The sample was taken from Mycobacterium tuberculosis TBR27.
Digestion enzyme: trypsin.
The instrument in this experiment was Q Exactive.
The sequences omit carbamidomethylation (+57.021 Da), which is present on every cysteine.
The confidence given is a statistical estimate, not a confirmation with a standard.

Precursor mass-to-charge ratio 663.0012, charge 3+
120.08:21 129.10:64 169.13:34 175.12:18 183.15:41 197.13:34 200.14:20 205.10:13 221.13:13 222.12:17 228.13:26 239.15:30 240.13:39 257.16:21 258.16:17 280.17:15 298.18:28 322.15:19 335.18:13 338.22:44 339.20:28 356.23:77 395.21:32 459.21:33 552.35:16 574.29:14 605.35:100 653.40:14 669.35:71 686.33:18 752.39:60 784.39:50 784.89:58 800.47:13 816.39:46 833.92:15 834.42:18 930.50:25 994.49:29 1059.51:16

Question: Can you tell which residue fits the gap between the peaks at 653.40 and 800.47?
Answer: Observed difference: 147.07. Matching residue: phenylalanine (F). Residue mass: 147.07.

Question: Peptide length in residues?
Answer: The peptide has 17 residues.

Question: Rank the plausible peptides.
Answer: KQVPVTFEGGQM[+15.9949]PIHM[+15.9949]R (confidence 99%)

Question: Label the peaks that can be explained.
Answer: 120.08: b(2)-H2O^2 | 175.12: y(1) | 239.15: b(2)-H2O | 240.13: b(2)-NH3 | 257.16: b(2) | 258.16: y(2)-CH4SO | 280.17: int PVT-H2O | 298.18: int PVT | 322.15: y(2) | 335.18: y(5)^2 | 338.22: b(3)-H2O | 339.20: b(3)-NH3 | 356.23: b(3) | 395.21: y(3)-CH4SO | 459.21: y(3) | 552.35: b(5) | 574.29: int PVTFE | 605.35: y(5)-CH4SO | 653.40: b(6) | 669.35: y(5) | 752.39: y(6)-CH4SO | 800.47: b(7) | 816.39: y(6) | 994.49: y(9)-CH4SO

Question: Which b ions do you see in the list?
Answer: b2, b3, b5, b6 and b7.

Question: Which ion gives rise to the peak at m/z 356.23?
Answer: m/z 356.23, ion b(3), the first 3 residues (KQV), charge 1+.

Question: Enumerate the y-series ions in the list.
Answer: y1, y2, y3, y5 and y6.

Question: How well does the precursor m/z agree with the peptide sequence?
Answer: Error +0.1 ppm vs. calculated m/z 663.0011.